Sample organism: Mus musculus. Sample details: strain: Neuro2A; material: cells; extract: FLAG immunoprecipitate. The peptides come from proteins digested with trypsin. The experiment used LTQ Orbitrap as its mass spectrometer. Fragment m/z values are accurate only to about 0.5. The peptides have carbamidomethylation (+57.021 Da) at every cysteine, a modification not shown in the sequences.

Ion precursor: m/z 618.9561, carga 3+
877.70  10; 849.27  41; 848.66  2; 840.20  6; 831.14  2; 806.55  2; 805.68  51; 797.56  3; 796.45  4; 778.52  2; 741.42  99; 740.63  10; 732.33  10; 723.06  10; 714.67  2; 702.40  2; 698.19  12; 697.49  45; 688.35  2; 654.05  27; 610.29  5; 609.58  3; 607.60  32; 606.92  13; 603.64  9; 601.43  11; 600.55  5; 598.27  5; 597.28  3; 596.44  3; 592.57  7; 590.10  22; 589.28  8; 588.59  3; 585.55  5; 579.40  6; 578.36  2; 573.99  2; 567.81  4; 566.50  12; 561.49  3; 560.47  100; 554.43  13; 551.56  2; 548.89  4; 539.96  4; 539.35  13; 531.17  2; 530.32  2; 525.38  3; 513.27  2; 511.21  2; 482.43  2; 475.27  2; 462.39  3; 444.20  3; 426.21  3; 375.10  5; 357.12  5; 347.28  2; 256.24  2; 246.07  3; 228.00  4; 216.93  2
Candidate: TGSESSQTGASATSGRNTR
Chance of being right: 99%
PTMs: none
Elemental formula: C69H119N27O33
Calculated mass: 1853.8464 Da
Precursor mass error: +0.1 ppm
Cleavages seen: 8 of 18
Organism: Mus musculus
Measured neutral mass: 1853.846 Da
Matched peaks: b3 246.07, b4-H2O 357.12, b4 375.10, b5-H2O 444.20, y11^2 539.35, y17^3 566.50, y12^2 590.10, y13^2 654.05, y14^2 697.49, y15-NH3^2 or y15-H2O^2 732.33, y15^2 740.63, y16^2 805.68, y17^2 849.27, y18^2 877.70